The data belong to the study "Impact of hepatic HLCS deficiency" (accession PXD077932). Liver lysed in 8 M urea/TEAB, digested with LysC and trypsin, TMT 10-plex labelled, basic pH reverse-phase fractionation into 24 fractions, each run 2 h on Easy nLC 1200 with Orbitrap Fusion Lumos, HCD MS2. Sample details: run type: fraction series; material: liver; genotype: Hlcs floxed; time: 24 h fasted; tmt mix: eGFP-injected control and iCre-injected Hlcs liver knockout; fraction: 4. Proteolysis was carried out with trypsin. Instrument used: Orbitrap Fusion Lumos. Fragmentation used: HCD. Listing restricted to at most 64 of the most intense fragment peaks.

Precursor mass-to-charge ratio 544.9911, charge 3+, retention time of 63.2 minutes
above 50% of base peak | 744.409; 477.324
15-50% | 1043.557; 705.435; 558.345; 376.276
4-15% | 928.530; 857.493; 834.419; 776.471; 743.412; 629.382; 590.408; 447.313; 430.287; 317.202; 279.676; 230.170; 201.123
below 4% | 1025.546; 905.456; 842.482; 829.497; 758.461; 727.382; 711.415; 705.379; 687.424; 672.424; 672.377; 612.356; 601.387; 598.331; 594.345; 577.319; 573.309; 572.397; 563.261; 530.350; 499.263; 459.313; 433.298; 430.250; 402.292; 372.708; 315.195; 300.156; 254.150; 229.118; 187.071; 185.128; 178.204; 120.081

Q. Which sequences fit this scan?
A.
1. [TMT6plex]-SLQADLADITK[TMT6plex], probability 0.99

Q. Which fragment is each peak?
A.
185.128: internal-LA
187.071: internal-AD
201.123: internal-DL-28
229.118: internal-DL
230.170: whole tag
300.156: internal-ADL
317.202: b1
376.276: y1
402.292: a2
430.287: b2
459.313: y2-18
477.324: y2
530.350: a3
558.345: b3
572.397: y3-18
590.408: y3
601.387: a4
612.356: b4-17
629.382: b4
687.424: y4-18
705.435: y4
727.382: b5-17
744.409: b5
758.461: y5-18
776.471: y5
829.497: a6
857.493: b6
928.530: b7
1025.546: b8-18
1043.557: b8

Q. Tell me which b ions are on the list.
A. b1, b2, b3, b4, b5, b6, b7 and b8.

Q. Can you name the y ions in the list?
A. y1, y2, y3, y4 and y5.

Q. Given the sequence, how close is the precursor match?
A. Expected m/z 544.9906; deviation +0.9 ppm.

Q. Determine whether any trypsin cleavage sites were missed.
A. It has none.